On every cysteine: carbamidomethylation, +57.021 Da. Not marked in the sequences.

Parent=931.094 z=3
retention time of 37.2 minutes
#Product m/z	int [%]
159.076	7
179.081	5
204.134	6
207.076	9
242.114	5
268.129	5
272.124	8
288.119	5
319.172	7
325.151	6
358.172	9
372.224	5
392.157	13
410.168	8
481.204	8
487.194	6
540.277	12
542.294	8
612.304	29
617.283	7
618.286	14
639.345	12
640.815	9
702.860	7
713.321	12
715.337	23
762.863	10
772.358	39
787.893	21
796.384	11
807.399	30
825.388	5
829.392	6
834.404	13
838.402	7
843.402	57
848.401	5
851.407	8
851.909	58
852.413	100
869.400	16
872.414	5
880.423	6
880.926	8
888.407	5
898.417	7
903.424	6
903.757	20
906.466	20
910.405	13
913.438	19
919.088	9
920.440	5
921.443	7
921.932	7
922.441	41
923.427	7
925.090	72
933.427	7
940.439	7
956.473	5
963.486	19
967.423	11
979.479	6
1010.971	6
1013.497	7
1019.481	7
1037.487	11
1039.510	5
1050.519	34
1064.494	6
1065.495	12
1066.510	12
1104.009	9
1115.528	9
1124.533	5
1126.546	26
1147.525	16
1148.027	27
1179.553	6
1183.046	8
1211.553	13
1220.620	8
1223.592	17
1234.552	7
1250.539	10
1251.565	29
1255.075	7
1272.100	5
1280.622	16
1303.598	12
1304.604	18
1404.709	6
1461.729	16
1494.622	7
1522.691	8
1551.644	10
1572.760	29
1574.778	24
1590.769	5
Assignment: QGPSGASGERGP[Oxidation]P[Oxidation]GP[Oxidation]MGPP[Oxidation]GLAGPP[Oxidation]GESGR (prob. 0.30); or QGPSGASGERGPP[Oxidation]GP[Oxidation]M[Oxidation]GPP[Oxidation]GLAGPP[Oxidation]GESGR (prob. 0.25); or QGPSGASGERGP[Oxidation]P[Oxidation]GPM[Oxidation]GPP[Oxidation]GLAGPP[Oxidation]GESGR (prob. 0.20)
The fragments leave the site open.
Assigned peaks for the first candidate: 242.114 = internal GPS, 268.129 = internal GPP[Oxidation], 319.172 = y3, 325.151 = internal GPP[Oxidation]G, 358.172 = y7++, 410.168 = b5-NH3, 481.204 = b6-NH3, 612.304 = y13++, 618.286 = y6, 640.815 = y14++, 715.337 = y7, 762.863 = y16++, 772.358 = y8, 825.388 = y9-H2O, 843.402 = y9, 869.400 = y28+++, 888.407 = y29+++, 910.405 = b10-NH3, 925.090 = prec-H2O+++, 956.473 = y10, 967.423 = b11-NH3, 1010.971 = y21++, 1013.497 = y11, 1104.009 = y23++, 1126.546 = y12, 1147.525 = y24++, 1148.027 = y24++ iso1, 1183.046 = y25++, 1211.553 = y26++, 1223.592 = y13, 1250.539 = b14-NH3, 1255.075 = y27++, 1280.622 = y14, 1303.598 = y28++, 1494.622 = b16-NH3, 1551.644 = b17-NH3

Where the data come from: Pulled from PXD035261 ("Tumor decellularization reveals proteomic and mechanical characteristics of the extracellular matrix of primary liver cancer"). Sample species: Homo sapiens. The protease used was trypsin. These are HCD spectra acquired on Orbitrap Fusion Lumos.